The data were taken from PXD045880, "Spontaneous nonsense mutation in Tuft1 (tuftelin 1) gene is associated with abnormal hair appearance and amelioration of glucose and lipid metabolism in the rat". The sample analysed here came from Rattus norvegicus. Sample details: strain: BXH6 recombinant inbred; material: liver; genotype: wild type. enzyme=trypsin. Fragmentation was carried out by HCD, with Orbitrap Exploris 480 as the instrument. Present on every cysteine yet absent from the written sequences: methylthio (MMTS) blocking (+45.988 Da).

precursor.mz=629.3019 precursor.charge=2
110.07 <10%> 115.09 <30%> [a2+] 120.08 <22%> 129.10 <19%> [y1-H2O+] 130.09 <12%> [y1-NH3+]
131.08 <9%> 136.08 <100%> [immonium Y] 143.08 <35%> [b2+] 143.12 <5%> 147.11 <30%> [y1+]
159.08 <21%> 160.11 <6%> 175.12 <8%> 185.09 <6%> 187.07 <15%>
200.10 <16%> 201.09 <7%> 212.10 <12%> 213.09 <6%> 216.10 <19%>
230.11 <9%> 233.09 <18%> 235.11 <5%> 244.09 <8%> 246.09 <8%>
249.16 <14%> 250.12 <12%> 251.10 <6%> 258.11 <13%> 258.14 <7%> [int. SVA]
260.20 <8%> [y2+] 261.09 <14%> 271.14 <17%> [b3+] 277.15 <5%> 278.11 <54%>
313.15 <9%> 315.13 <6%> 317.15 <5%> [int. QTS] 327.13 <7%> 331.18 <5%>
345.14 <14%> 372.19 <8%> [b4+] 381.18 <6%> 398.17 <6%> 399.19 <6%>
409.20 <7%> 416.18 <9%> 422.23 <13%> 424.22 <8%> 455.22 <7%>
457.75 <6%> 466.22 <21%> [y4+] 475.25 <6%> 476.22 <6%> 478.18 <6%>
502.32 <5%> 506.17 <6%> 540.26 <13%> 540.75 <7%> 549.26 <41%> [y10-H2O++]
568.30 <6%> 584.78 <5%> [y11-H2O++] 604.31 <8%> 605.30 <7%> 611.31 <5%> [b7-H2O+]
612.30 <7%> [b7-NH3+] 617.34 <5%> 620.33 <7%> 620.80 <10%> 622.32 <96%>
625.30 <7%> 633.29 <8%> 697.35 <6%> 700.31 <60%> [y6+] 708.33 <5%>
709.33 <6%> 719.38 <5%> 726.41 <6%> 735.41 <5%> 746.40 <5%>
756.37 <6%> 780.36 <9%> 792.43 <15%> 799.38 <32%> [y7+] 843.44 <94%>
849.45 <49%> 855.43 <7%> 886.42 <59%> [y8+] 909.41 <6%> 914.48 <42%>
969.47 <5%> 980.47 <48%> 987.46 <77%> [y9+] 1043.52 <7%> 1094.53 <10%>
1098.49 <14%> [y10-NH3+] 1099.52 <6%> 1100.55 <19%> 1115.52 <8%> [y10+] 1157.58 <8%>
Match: AAQTSVAYGCIK
Confidence in the match: very strong, 99%
Not ruled out: none
Monoisotopic mass: 1256.5893 Da | Precursor error: -0.1 ppm | Protein: Arginine--tRNA ligase, cytoplasmic (Rars1, P40329) | Precursor neutral mass: 1256.589 Da | Order not fixed by the main ion series: A7-Y8, G9-C10